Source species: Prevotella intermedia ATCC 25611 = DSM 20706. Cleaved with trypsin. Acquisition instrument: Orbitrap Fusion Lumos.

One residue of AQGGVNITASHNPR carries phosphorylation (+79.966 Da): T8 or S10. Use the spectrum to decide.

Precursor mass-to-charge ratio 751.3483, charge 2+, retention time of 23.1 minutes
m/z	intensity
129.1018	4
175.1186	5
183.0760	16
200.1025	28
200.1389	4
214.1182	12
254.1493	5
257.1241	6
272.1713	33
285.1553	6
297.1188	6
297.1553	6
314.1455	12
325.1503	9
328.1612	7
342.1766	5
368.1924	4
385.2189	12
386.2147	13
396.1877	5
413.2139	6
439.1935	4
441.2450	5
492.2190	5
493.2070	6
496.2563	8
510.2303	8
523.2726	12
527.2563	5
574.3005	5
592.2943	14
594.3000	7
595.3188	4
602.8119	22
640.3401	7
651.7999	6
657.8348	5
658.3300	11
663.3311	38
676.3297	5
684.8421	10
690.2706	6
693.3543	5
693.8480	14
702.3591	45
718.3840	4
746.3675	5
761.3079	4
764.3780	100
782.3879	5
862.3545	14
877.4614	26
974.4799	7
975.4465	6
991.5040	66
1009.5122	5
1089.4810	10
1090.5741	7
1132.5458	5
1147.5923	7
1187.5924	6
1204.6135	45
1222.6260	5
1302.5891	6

The observation of y5 at 690.2706 and y6 at 761.3079 is consistent with S10 and inconsistent with T8. site: S10 | peptide: AQGGVNITAS[Phospho]HNPR.

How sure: 99%
Assignments: 175.12 = y1, 272.17 = y2, 386.21 = y3, 523.27 = y4, 690.27 = y5, 761.31 = y6, 862.35 = y7, 975.45 = y8, 1089.48 = y9, 1302.59 = y12, 651.80 = y12++, 200.10 = b2, 257.12 = b3, 314.15 = b4, 413.21 = b5, 527.26 = b6, 640.34 = b7, 592.29 = y5-H3PO4, 663.33 = y6-H3PO4, 764.38 = y7-H3PO4, 877.46 = y8-H3PO4, 991.50 = y9-H3PO4, 496.26 = y9-H3PO4++, 1090.57 = y10-H3PO4, 1147.59 = y11-H3PO4, 574.30 = y11-H3PO4++, 1204.61 = y12-H3PO4, 602.81 = y12-H3PO4++, 183.08 = b2-NH3, 297.12 = b4-NH3, 396.19 = b5-NH3, 510.23 = b6-NH3, 1132.55 = b12-H3PO4, 385.22 = a5, 702.36 = prec-H3PO4++, 214.12 = int. VN, 328.16 = int. GGVN, 342.18 = int. QGGV